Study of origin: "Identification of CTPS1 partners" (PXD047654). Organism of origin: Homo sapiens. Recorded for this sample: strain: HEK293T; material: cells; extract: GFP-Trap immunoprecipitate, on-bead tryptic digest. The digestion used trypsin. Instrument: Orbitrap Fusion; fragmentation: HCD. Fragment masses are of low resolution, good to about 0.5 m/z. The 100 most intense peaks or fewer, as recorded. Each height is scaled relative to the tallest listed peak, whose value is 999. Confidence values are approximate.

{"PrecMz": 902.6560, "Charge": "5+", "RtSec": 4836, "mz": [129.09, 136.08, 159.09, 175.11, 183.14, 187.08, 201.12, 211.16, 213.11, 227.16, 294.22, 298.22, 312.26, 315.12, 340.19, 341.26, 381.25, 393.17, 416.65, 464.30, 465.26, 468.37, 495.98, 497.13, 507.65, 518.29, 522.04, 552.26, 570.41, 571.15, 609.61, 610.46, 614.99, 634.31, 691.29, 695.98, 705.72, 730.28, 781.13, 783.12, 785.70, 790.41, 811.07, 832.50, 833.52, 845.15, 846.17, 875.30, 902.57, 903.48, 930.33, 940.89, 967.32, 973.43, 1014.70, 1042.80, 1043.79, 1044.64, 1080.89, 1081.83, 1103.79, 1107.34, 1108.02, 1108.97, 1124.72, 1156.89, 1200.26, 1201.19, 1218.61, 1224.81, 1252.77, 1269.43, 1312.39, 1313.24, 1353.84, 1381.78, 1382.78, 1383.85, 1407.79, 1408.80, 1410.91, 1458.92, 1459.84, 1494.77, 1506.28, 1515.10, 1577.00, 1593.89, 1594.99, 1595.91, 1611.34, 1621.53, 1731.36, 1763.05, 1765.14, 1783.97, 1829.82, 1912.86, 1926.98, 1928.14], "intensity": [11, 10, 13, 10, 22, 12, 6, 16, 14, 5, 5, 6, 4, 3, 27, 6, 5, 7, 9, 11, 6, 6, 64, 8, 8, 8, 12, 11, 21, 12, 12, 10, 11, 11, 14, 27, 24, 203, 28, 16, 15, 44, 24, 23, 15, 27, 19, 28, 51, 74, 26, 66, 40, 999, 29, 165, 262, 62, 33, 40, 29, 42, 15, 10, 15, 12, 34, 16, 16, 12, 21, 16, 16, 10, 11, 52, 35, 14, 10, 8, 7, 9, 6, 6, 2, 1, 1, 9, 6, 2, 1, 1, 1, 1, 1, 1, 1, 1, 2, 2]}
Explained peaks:
| m/z | ion |
|---|---|
| 495.98 | y9²⁺ |
| 781.13 | y13²⁺ |
| 845.15 | y14²⁺ |
| 930.33 | y16²⁺ |
| 1107.34 | y19²⁺ |
| 1200.26 | y20²⁺ |
| 875.30 | y22³⁺ |
| 1043.79 | y27³⁺ |
| 570.41 | b11²⁺ |
| 1252.77 | b12 |
| 1381.78 | b13 |
| 1014.70 | a10 |
| 1042.80 | b10 or y18²⁺ |
| 1382.78 | b13 iso1 |
Rank 1: VSTDLLREGAPIEPDPPVSHWKPEAVQYYEDGARIEAAFR, high
Molecular formula: C203H306N54O63 | Monoisotopic mass: 4508.2401 Da | Precursor error: +0.8 ppm | Bond coverage: 10 of 39 | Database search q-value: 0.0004 | Stretches of unproven order: V1-P11, P14-V18, S19-H20, K22-E24, A25-V26, Y28-D31, G32-R40